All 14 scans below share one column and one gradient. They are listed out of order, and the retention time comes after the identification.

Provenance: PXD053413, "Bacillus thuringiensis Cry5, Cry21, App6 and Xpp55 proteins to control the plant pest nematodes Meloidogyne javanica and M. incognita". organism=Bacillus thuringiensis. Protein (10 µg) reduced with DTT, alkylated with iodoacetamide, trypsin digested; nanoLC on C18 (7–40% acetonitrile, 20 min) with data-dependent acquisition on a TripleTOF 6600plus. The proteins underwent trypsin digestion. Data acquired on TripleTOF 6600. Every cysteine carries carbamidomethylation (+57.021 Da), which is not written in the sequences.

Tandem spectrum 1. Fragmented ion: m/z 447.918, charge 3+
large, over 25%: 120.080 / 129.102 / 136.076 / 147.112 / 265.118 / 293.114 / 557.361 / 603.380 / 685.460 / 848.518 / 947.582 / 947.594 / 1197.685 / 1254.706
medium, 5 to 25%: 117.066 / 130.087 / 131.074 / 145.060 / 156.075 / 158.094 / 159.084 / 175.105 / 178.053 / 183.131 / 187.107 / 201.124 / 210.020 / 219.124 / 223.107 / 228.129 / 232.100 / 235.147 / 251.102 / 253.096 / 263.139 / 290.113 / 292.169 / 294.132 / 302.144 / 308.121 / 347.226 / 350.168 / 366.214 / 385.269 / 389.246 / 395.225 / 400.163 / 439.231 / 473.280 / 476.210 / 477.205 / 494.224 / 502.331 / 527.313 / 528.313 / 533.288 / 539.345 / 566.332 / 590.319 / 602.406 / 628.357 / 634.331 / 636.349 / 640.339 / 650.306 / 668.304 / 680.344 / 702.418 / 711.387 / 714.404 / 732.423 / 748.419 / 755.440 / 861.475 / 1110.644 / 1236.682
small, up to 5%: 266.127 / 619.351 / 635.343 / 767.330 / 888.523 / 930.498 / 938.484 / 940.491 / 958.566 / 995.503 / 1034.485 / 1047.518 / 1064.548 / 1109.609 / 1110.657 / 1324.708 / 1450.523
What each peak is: 147.112 [y1 +K] | 347.226 [y3 +SL] | 557.361 [y5 +PI] | 685.460 [y6 +K] | 848.518 [y7 +Y] | 947.594 [y8 +V] | 1110.657 [y9 +Y] | 1197.685 [y10 +S] | 1254.706 [y11 +G] | 145.060 [b2 +SG] | 494.224 [b5 +SYV] | 995.503 [b9] | 129.102 [y1-H2O] | 130.087 [y1-NH3] | 539.345 [y5-H2O] | 1236.682 [y11-H2O] | 619.351 [y11-NH3²⁺] | 476.210 [b5-H2O] | 1064.548 [b10-H2O] | 117.066 [a2] | 290.113 [int(GSY-H2O)] | 308.121 [int(GSY)] | 350.168 [int(SYV)] | 136.076 [Y immonium]
Proposed sequence: SGSYVYKPISLK
P(correct): 99%
Close rivals: none
tR = 18.5 min

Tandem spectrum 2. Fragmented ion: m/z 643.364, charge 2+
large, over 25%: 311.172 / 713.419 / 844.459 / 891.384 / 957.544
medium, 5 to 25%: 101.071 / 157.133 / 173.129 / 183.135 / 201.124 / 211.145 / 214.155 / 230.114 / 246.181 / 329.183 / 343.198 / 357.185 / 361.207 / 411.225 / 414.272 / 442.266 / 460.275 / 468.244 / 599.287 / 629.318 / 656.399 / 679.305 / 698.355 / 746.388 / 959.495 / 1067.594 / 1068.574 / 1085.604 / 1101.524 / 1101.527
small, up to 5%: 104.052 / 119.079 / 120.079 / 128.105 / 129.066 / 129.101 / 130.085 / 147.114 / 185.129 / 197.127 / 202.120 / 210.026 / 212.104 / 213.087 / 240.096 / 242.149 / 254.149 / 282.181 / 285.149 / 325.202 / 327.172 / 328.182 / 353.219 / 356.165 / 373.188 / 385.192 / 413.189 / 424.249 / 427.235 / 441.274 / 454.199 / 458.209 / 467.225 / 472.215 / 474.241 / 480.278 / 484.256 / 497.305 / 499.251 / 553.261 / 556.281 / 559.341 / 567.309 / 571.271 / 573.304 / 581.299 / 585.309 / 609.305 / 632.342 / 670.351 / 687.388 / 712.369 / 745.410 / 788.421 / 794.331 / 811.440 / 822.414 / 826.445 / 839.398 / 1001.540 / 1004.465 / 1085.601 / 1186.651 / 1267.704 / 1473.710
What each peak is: 147.114 [y1 +K] | 246.181 [y2 +V] | 361.207 [y3 +D] | 460.275 [y4 +V] | 559.341 [y5 +V] | 656.399 [y6 +P] | 713.419 [y7 +G] | 844.459 [y8 +M] | 957.544 [y9 +I] | 1085.604 [y10 +Q] | 1186.651 [y11 +T] | 201.124 [b2 +VT] | 329.183 [b3 +Q] | 442.266 [b4 +I] | 573.304 [b5 +M] | 826.445 [b8 +GPV] | 129.101 [y1-H2O] | 130.085 [y1-NH3] | 343.198 [y3-H2O] | 1067.594 [y10-H2O] | 1068.574 [y10-NH3] | 585.309 [y11-NH3²⁺] | 311.172 [b3-H2O] | 424.249 [b4-H2O] | 556.281 [b5-NH3] | 173.129 [a2] | 414.272 [a4] | 197.127 [int(PV)] | 202.120 [int(TQ-CO)] | 212.104 [int(TQ-H2O)] | 214.155 [int(QI-CO)] | 230.114 [int(TQ)] | 242.149 [int(QI)] | 254.149 [int(GPV)] | 353.219 [int(GPVV)] | 373.188 [int(QIM)] | 385.192 [int(MGPV)] | 411.225 [int(PVVD)] | 474.241 [int(TQIM)] | 101.071 [Q immonium] | 104.052 [M immonium]
Proposed sequence: VTQIMGPVVDVK
P(correct): 99%
Close rivals: none
tR = 19.7 min

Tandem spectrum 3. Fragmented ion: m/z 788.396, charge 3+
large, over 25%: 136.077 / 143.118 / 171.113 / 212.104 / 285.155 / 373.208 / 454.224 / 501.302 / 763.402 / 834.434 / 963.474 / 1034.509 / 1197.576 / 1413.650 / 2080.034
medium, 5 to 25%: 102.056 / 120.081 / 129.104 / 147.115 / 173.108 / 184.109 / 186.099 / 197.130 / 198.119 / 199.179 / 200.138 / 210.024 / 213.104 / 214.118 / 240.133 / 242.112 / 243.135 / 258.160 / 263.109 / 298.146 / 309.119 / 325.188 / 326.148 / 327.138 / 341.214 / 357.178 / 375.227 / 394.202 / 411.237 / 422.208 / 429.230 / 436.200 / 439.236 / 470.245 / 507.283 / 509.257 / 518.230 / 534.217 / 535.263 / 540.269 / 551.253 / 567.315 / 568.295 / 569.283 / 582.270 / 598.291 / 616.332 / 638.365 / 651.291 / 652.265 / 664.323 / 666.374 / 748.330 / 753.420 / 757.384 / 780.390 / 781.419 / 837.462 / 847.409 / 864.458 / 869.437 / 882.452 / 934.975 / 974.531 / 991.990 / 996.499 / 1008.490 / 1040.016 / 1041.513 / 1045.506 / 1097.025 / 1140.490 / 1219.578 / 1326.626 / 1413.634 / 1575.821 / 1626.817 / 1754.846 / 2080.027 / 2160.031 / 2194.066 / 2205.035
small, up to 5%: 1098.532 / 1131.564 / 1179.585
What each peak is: 147.115 [y1 +K] | 373.208 [y3 +PE] | 501.302 [y4 +K] | 616.332 [y5 +D] | 763.402 [y6 +F] | 834.434 [y7 +A] | 963.474 [y8 +E] | 1034.509 [y9 +A] | 1197.576 [y10 +Y] | 1326.626 [y11 +E] | 1413.650 [y12 +S] | 1754.846 [y15 +EIV] | 1040.016 [y18²⁺ +PNI] | 171.113 [b2 +AV] | 285.155 [b3 +N] | 129.104 [y1-H2O] | 143.118 [a2] | 184.109 [int(NP-CO)] | 212.104 [int(NP)] | 214.118 [int(VN)] | 243.135 [int(IE)] | 325.188 [int(PNI)] | 326.148 [int(NPN)] | 357.178 [int(NIE)] | 429.230 [int(EIVS)] | 567.315 [int(PNIEI)] | 102.056 [E immonium] | 120.081 [F immonium] | 136.077 [Y immonium]
Proposed sequence: AVNPNIEIVSEYAEAFDKPEK
P(correct): 99%
Close rivals: none
tR = 24.5 min

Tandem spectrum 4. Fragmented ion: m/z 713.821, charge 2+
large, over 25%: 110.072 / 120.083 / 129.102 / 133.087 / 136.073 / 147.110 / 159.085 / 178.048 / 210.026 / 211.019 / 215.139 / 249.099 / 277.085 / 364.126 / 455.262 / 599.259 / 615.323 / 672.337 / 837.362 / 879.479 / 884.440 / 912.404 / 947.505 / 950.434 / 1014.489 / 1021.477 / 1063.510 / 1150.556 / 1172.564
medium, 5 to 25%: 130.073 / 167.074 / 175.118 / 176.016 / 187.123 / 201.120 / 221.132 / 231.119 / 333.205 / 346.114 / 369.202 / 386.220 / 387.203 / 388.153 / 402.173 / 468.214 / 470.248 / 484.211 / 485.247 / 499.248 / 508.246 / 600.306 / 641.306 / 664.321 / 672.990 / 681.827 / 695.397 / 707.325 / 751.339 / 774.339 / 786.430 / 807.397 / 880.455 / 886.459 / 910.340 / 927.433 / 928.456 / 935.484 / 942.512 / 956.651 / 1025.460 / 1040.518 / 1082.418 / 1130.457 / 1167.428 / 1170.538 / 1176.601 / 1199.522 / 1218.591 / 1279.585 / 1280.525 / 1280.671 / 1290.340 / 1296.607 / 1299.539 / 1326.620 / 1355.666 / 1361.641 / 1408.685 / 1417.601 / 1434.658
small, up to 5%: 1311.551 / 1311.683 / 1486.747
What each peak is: 147.110 [y1 +K] | 837.362 [y6] | 950.434 [y7 +L] | 1063.510 [y8 +I] | 1150.556 [y9 +S] | 1279.585 [y10 +E] | 277.085 [b2 +M[Oxidation]E] | 910.340 [b7] | 1167.428 [b9 +EQ] | 1280.525 [b10 +I] | 129.102 [y1-H2O]
Proposed sequence: M[Oxidation]ESILCCEQIK
P(correct): 99%
Close rivals: none
tR = 19.1 min

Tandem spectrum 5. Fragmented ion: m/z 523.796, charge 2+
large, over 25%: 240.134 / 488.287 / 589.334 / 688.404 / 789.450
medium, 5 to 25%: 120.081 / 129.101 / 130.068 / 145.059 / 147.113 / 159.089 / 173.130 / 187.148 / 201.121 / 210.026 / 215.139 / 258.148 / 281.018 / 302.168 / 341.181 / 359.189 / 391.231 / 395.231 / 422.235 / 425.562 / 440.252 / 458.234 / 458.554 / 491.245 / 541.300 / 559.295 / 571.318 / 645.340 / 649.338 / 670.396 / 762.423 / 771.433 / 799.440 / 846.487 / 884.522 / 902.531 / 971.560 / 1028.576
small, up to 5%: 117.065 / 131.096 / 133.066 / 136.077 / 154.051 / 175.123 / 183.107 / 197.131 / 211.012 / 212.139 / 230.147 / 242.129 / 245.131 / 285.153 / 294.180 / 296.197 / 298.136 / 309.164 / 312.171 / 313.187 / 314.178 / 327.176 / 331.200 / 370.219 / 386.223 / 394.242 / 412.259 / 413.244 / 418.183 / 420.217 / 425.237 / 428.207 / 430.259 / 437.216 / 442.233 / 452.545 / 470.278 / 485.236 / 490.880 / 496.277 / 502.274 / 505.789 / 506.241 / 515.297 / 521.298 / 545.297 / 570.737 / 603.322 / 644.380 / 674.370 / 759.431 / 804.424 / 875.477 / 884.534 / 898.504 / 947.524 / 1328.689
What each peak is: 147.113 [y1 +K] | 294.180 [y2 +F] | 391.231 [y3 +P] | 488.287 [y4 +P] | 589.334 [y5 +T] | 688.404 [y6 +V] | 789.450 [y7 +T] | 395.231 [y7²⁺] | 902.531 [y8 +L] | 145.059 [b2 +GS] | 258.148 [b3 +L] | 359.189 [b4 +T] | 129.101 [y1-H2O] | 470.278 [y4-H2O] | 571.318 [y5-H2O] | 670.396 [y6-H2O] | 771.433 [y7-H2O] | 386.223 [y7-H2O²⁺] | 884.522 [y8-H2O] | 971.560 [y9-H2O] | 240.134 [b3-H2O] | 341.181 [b4-H2O] | 440.252 [b5-H2O] | 541.300 [b6-H2O] | 117.065 [a2] | 230.147 [a3] | 331.200 [a4] | 215.139 [int(LT)] | 302.168 [int(SLT)] | 120.081 [F immonium]
Proposed sequence: GSLTVTPPFK
P(correct): 99%
Close rivals: none
tR = 19.7 min

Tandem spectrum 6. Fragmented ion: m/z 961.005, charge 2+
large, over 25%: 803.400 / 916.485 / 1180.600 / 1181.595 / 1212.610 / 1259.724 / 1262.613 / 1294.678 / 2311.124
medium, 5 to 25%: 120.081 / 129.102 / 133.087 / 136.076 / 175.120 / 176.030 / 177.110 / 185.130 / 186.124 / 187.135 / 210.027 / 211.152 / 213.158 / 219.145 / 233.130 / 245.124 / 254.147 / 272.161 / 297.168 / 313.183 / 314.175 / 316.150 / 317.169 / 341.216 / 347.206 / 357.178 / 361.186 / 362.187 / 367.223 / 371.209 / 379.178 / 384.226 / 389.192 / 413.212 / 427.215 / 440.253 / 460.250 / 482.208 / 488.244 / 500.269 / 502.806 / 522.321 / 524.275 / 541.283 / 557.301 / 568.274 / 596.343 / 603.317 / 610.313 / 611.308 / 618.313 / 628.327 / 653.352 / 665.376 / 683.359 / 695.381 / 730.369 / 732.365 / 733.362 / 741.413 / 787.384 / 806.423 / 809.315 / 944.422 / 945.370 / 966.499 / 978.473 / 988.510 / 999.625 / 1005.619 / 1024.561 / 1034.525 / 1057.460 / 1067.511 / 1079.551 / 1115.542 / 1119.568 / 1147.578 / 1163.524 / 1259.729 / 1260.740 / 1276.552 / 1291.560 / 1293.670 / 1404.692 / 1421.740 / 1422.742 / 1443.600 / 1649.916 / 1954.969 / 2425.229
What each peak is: 175.120 [y1 +R] | 347.206 [y3 +TA] | 603.317 [y5 +QQ] | 732.365 [y6 +E] | 803.400 [y7 +A] | 916.485 [y8 +I] | 1079.551 [y9 +Y] | 1180.600 [y10 +T] | 1293.670 [y11 +L] | 1421.740 [y12 +Q] | 185.130 [b2 +AL] | 272.161 [b3 +S] | 500.269 [b5 +ID] | 628.327 [b6 +Q] | 741.413 [b7 +L] | 1404.692 [y12-NH3] | 254.147 [b3-H2O] | 610.313 [b6-H2O] | 611.308 [b6-NH3] | 988.510 [b9-NH3] | 316.150 [int(SID)] | 357.178 [int(IDQ)] | 136.076 [Y immonium]
Proposed sequence: ALSIDQLTYIAEQQTAR
P(correct): 99%
Close rivals: none
tR = 23.9 min

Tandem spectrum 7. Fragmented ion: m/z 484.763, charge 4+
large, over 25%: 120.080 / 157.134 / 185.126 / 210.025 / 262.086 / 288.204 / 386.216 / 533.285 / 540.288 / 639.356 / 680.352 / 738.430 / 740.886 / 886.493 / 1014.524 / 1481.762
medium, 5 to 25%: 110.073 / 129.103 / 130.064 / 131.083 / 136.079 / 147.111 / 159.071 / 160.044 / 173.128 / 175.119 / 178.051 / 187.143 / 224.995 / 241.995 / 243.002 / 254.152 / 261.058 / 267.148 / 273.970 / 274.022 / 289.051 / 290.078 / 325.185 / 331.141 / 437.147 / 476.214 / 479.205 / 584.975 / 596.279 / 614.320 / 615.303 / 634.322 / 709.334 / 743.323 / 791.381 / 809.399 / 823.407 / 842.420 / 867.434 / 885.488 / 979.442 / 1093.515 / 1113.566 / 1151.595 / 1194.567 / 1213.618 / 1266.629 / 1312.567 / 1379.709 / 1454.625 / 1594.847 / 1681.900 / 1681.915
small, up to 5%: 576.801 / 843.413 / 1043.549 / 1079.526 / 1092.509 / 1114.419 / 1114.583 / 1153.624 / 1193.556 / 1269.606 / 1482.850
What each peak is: 175.119 [y1 +R] | 288.204 [y2 +I] | 540.288 [y4 +HD] | 639.356 [y5 +V] | 738.430 [y6 +V] | 885.488 [y7 +F] | 1014.524 [y8 +E] | 1151.595 [y9 +H] | 1266.629 [y10 +D] | 1379.709 [y11 +L] | 740.886 [y12²⁺ +T] | 185.126 [b2 +AI] | 325.185 [b4-H2O] | 157.134 [a2] | 110.073 [H immonium] | 120.080 [F immonium]
Proposed sequence: AIASITLDHEFVVHDIR
P(correct): 99%
Close rivals: none
tR = 21.5 min

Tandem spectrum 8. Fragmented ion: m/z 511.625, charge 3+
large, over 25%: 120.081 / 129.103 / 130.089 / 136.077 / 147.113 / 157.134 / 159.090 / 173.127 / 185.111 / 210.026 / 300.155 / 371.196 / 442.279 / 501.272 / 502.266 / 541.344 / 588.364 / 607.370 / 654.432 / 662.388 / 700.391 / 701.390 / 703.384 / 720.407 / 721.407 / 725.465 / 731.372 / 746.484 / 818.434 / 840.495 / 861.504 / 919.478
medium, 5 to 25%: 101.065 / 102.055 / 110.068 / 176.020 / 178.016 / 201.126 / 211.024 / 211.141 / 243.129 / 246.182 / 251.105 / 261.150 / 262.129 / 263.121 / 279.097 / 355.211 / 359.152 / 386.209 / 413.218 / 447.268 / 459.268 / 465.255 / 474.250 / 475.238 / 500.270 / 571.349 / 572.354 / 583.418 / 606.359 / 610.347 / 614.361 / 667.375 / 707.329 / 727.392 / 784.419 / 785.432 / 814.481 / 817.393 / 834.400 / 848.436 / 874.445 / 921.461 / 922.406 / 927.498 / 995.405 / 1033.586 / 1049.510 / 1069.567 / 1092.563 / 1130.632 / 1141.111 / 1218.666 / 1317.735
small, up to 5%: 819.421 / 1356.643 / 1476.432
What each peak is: 147.113 [y1 +K] | 246.182 [y2 +V] | 173.127 [y3²⁺ +V] | 606.359 [y5 +FN] | 720.407 [y6 +N] | 201.126 [b2 +TV] | 571.349 [b5 +KLE] | 700.391 [b6 +E] | 927.498 [b8 +IN] | 129.103 [y1-H2O] | 703.384 [y6-NH3] | 102.055 [E immonium] | 120.081 [F immonium]
Proposed sequence: TVKLEEINFNVVK
P(correct): 99%
Close rivals: none
tR = 21.2 min

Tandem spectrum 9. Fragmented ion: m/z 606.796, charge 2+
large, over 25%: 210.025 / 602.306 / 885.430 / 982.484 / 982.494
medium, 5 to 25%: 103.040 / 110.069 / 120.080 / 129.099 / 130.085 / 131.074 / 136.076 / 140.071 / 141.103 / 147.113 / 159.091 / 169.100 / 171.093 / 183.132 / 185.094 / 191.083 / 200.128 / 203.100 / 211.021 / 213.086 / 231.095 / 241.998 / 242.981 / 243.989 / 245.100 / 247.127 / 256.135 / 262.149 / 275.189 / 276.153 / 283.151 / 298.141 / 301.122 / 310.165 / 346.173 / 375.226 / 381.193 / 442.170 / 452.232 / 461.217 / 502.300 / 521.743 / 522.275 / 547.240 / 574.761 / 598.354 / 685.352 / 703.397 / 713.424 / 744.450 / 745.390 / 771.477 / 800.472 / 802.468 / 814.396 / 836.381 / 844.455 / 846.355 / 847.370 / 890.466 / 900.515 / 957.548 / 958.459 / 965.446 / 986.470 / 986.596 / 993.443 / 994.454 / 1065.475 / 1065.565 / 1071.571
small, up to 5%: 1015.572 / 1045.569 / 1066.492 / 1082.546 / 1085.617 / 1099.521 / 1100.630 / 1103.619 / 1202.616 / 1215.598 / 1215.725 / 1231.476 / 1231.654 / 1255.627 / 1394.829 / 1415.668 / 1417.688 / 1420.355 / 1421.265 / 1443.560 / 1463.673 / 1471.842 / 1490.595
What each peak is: 147.113 [y1 +K] | 276.153 [y2 +E] | 375.226 [y3 +V] | 685.352 [y5 +YF] | 814.396 [y6 +E] | 885.430 [y7 +A] | 982.484 [y8 +P] | 231.095 [b2 +ET] | 1066.492 [b9] | 130.085 [y1-NH3] | 965.446 [y8-NH3] | 213.086 [b2-H2O] | 203.100 [a2] | 120.080 [F immonium] | 136.076 [Y immonium]
Proposed sequence: ETPAEYFVEK
P(correct): 99%
Close rivals: none
tR = 20.3 min

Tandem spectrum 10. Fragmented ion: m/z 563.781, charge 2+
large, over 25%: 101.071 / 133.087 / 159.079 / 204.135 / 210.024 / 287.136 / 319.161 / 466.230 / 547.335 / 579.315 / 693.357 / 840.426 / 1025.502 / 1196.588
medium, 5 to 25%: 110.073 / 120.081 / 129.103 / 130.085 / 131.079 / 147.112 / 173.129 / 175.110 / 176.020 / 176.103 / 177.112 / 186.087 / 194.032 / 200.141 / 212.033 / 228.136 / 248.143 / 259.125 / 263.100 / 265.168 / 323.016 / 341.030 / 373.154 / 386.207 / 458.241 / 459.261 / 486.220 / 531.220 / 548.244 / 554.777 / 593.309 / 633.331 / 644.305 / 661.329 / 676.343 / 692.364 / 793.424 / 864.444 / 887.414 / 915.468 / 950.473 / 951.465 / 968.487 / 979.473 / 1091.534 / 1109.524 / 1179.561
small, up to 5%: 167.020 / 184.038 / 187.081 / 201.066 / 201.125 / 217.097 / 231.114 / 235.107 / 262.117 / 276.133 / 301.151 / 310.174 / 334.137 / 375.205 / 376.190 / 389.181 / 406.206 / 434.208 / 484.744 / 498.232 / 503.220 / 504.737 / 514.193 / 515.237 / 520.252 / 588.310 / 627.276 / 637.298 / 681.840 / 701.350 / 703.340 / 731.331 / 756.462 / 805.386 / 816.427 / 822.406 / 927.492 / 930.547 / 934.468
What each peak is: 147.112 [y1 +K] | 204.135 [y2 +G] | 319.161 [y3 +D] | 466.230 [y4 +F] | 579.315 [y5 +L] | 693.357 [y6 +N] | 840.426 [y7 +F] | 968.487 [y8 +Q] | 484.744 [y8²⁺] | 1025.502 [y9 +G] | 159.079 [b2 +TG] | 287.136 [b3 +Q] | 434.208 [b4 +F] | 548.244 [b5 +N] | 661.329 [b6 +L] | 129.103 [y1-H2O] | 130.085 [y1-NH3] | 301.151 [y3-H2O] | 676.343 [y6-NH3] | 822.406 [y7-H2O] | 950.473 [y8-H2O] | 951.465 [y8-NH3] | 504.737 [y9-NH3²⁺] | 531.220 [b5-NH3] | 644.305 [b6-NH3] | 131.079 [a2] | 406.206 [a4] | 520.252 [a5] | 554.777 [precursor-H2O²⁺] | 186.087 [int(GQ)] | 200.141 [int(NL-CO)] | 228.136 [int(NL)] | 235.107 [int(FD-CO)] | 262.117 [int(FN)] | 263.100 [int(FD)] | 276.133 [int(QF)] | 375.205 [int(FNL)] | 376.190 [int(LFD)] | 101.071 [Q immonium] | 120.081 [F immonium]
Proposed sequence: TGQFNLFDGK
P(correct): 99%
Close rivals: none
tR = 21.3 min

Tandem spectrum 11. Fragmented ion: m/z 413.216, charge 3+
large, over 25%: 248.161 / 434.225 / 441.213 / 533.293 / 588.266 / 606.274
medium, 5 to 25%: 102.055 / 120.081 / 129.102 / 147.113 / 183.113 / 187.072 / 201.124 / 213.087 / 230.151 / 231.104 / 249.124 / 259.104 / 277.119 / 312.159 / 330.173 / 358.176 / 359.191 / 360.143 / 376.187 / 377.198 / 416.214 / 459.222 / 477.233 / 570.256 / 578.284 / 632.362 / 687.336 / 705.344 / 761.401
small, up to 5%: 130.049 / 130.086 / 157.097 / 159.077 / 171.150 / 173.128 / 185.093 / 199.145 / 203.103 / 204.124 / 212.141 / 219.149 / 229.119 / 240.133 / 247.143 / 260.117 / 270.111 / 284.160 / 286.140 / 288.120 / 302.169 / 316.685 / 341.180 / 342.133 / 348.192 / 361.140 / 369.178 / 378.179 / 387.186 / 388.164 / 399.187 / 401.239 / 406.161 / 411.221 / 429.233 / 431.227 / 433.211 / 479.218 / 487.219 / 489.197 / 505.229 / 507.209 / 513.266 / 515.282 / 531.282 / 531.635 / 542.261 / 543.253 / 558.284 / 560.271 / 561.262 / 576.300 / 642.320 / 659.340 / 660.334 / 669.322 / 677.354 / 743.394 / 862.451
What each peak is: 147.113 [y1 +K] | 248.161 [y2 +T] | 377.198 [y3 +E] | 434.225 [y4 +G] | 533.293 [y5 +V] | 632.362 [y6 +V] | 316.685 [y6²⁺] | 761.401 [y7 +E] | 862.451 [y8 +T] | 277.119 [b2 +EF] | 376.187 [b3 +V] | 477.233 [b4 +T] | 606.274 [b5 +E] | 705.344 [b6 +V] | 129.102 [y1-H2O] | 130.086 [y1-NH3] | 230.151 [y2-H2O] | 359.191 [y3-H2O] | 416.214 [y4-H2O] | 515.282 [y5-H2O] | 743.394 [y7-H2O] | 358.176 [b3-H2O] | 459.222 [b4-H2O] | 588.266 [b5-H2O] | 687.336 [b6-H2O] | 102.055 [a1] | 249.124 [a2] | 348.192 [a3] | 578.284 [a5] | 677.354 [a6] | 157.097 [int(VG)] | 159.077 [int(GE-CO)] | 171.150 [int(VV-CO)] | 173.128 [int(VT-CO)] | 183.113 [int(VT-H2O)] | 187.072 [int(GE)] | 199.145 [int(VV)] | 201.124 [int(VT)] | 219.149 [int(FV-CO)] | 229.119 [int(EV)] | 247.143 [int(FV)] | 270.111 [int(GET-H2O)] | 286.140 [int(VGE)] | 288.120 [int(GET)] | 387.186 [int(VGET)] | 429.233 [int(VTEV)] | 120.081 [F immonium]
Proposed sequence: EFVTEVVGETK
P(correct): 99%
Close rivals: none
tR = 19.3 min

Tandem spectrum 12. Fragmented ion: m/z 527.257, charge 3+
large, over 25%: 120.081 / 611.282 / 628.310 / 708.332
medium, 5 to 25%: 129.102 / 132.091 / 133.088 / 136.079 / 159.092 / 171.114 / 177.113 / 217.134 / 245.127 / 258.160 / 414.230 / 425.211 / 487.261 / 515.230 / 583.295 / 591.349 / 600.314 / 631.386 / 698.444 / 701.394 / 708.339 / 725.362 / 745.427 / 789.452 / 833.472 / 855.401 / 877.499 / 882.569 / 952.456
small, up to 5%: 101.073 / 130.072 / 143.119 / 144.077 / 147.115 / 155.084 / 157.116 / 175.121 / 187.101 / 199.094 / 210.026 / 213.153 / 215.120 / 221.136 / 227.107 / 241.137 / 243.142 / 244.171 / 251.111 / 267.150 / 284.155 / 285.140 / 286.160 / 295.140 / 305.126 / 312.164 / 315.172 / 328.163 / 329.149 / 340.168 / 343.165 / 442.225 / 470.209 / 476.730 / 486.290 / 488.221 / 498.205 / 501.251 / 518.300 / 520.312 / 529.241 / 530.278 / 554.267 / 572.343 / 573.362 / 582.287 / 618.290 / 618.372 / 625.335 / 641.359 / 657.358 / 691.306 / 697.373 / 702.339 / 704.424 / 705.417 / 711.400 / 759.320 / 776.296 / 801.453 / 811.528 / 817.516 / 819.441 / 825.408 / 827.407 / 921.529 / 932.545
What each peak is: 175.121 [y1 +R] | 425.211 [y3 +SY] | 554.267 [y4 +E] | 611.282 [y5 +G] | 708.332 [y6 +P] | 855.401 [y7 +F] | 952.456 [y8 +P] | 476.730 [y8²⁺] | 286.160 [b2 +WV] | 515.230 [b5 +GDG] | 628.310 [b6 +I] | 725.362 [b7 +P] | 691.306 [y6-NH3] | 258.160 [a2] | 600.314 [a6] | 697.373 [a7] | 143.119 [int(GI-CO)] | 155.084 [int(PG)] | 171.114 [int(GI)] | 329.149 [int(VGDG)] | 343.165 [int(GDGI)] | 120.081 [F immonium] | 159.092 [W immonium]
Proposed sequence: WVGDGIPFPGESYR
P(correct): 99%
Close rivals: none
tR = 23.2 min

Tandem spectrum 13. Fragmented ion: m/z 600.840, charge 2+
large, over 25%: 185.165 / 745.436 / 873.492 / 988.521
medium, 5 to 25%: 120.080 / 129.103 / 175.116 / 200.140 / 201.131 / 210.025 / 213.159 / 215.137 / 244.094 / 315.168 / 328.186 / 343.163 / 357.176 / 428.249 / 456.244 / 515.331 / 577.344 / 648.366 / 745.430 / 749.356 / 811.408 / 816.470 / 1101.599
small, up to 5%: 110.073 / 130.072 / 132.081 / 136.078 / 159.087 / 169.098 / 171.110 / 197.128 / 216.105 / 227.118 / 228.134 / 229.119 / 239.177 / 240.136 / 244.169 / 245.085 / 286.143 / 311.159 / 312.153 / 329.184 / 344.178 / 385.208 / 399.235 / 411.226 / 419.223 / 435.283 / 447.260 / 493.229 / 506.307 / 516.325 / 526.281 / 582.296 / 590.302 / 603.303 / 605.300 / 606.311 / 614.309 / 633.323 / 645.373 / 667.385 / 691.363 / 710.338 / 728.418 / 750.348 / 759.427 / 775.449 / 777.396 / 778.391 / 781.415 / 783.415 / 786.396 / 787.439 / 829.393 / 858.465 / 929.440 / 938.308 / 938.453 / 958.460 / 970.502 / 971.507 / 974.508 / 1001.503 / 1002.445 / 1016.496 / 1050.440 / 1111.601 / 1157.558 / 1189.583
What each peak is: 175.116 [y1 +R] | 506.307 [y4 +AFL] | 577.344 [y5 +A] | 745.436 [y7 +PA] | 816.470 [y8 +A] | 873.492 [y9 +G] | 988.521 [y10 +D] | 1101.599 [y11 +L] | 213.159 [b2 +VL] | 328.186 [b3 +D] | 385.208 [b4 +G] | 456.244 [b5 +A] | 970.502 [y10-H2O] | 185.165 [a2] | 428.249 [a5] | 169.098 [int(AP)] | 229.119 [int(LD)] | 240.136 [int(APA)] | 244.094 [int(DGA)] | 357.176 [int(LDGA)] | 120.080 [F immonium]
Proposed sequence: VLDGAPAAAFLR
P(correct): 99%
Close rivals: none
tR = 22.2 min

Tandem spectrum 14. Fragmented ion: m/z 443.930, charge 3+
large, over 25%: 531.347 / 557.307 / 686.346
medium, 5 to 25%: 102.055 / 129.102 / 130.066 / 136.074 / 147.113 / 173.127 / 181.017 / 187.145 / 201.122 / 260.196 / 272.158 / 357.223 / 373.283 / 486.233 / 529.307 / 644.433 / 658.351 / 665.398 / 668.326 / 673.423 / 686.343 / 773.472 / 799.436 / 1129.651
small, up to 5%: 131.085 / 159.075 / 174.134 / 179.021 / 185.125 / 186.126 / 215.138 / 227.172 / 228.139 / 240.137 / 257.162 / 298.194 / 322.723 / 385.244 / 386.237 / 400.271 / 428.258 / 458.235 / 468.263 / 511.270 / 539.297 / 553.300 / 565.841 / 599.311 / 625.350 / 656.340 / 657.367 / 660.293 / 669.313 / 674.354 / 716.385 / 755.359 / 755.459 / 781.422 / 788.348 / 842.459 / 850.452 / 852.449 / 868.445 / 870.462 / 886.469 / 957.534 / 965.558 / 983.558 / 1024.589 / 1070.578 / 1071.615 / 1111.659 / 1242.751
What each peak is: 147.113 [y1 +K] | 260.196 [y2 +I] | 373.283 [y3 +L] | 187.145 [y3²⁺] | 531.347 [y5 +SA] | 644.433 [y6 +I] | 322.723 [y6²⁺] | 773.472 [y7 +E] | 1129.651 [y10 +RAE] | 1242.751 [y11 +I] | 201.122 [b2 +SI] | 357.223 [b3 +R] | 428.258 [b4 +A] | 557.307 [b5 +E] | 686.346 [b6 +E] | 799.436 [b7 +I] | 886.469 [b8 +S] | 1070.578 [b10 +AL] | 129.102 [y1-H2O] | 755.459 [y7-H2O] | 1111.659 [y10-H2O] | 539.297 [b5-H2O] | 668.326 [b6-H2O] | 669.313 [b6-NH3] | 781.422 [b7-H2O] | 868.445 [b8-H2O] | 173.127 [a2] | 529.307 [a5] | 658.351 [a6] | 159.075 [int(SA)] | 272.158 [int(ISA)] | 385.244 [int(ISAL)] | 486.233 [int(RAEE)] | 102.055 [E immonium]
Proposed sequence: SIRAEEISALIK
P(correct): 99%
Close rivals: none
tR = 20.7 min